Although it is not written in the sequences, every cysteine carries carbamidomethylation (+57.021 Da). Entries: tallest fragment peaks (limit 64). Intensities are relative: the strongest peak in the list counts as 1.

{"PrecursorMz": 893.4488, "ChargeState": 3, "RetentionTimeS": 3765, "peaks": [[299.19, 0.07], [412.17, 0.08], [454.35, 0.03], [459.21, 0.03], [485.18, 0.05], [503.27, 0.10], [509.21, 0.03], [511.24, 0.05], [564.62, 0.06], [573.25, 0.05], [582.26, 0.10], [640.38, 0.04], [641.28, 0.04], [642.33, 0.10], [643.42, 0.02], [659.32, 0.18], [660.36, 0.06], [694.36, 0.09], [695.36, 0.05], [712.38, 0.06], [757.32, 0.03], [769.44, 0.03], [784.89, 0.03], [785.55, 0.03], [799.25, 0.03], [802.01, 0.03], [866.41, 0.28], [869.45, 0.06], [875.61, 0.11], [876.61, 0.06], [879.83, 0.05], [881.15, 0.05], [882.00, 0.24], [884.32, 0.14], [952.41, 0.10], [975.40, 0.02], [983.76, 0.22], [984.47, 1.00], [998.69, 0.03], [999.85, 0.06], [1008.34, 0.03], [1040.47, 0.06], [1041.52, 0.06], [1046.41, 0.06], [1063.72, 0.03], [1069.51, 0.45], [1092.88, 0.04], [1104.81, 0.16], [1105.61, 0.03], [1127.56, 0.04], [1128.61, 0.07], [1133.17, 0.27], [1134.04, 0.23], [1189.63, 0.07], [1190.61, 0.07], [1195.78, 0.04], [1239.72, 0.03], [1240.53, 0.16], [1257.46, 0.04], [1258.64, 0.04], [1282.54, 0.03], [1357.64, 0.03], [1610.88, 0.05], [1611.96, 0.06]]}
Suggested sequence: QATLGAGLPISTPCTTVNKVCASGM[+15.9949]K, 90%
Modified residues: oxidation on M25; Mass error: +0.3 ppm; Matched intensity: 27%; Neutral mass: 2677.325 Da; Residues the ladder does not order: Q1-A2, T3-L4, P9-T12, P13-C21, A22-K26
Identified fragments: [(509.21, "y5+"), (784.89, "y14++"), (983.76, "y18++"), (1040.47, "y19++"), (1069.51, "y20++"), (1104.81, "y21++"), (1133.17, "y22++"), (1240.53, "y24++"), (712.38, "b8+"), (582.26, "b7-NH3+"), (694.36, "b8-H2O+ or y19+++")]

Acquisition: The runs appear to be MaxQuant result tables from an Orbitrap Elite acquisition labelled 'Sol', possibly a soluble fraction, numbered 2 to 6. Peptides were generated by digestion with trypsin. MS2 resolution: low (0.5 m/z tolerance).